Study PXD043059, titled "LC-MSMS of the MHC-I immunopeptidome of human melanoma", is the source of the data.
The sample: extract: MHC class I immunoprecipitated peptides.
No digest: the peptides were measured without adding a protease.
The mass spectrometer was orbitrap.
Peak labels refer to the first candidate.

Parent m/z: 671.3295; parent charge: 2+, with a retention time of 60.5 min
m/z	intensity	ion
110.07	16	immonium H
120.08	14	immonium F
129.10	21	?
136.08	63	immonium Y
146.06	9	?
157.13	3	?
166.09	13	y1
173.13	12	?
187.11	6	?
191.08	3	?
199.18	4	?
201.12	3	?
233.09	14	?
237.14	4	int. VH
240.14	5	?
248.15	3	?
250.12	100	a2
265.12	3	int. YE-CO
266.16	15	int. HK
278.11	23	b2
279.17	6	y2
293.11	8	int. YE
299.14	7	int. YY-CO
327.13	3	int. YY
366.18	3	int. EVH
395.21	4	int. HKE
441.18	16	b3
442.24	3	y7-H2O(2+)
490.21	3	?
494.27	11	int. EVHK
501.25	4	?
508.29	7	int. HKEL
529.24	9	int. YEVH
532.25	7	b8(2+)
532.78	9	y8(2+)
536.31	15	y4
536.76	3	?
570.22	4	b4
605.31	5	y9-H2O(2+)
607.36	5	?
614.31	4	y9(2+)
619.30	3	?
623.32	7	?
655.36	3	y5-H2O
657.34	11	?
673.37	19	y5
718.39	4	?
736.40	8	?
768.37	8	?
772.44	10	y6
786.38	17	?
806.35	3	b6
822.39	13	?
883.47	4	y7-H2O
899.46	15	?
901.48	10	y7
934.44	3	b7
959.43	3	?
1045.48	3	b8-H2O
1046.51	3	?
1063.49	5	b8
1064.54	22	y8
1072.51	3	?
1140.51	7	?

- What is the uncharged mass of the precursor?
  1340.644 Da, i.e. (m/z − 1.00728) × 2.

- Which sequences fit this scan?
  NYYEVHKELF
Probability correct: 99%

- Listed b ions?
  b2, b3, b4, b6, b7 and b8.

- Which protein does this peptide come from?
  Protein regulator of cytokinesis 1 (PRC1, O43663), residues 343 to 352.

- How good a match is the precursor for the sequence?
  The theoretical m/z is 671.3273, which gives an error of +3.2 ppm.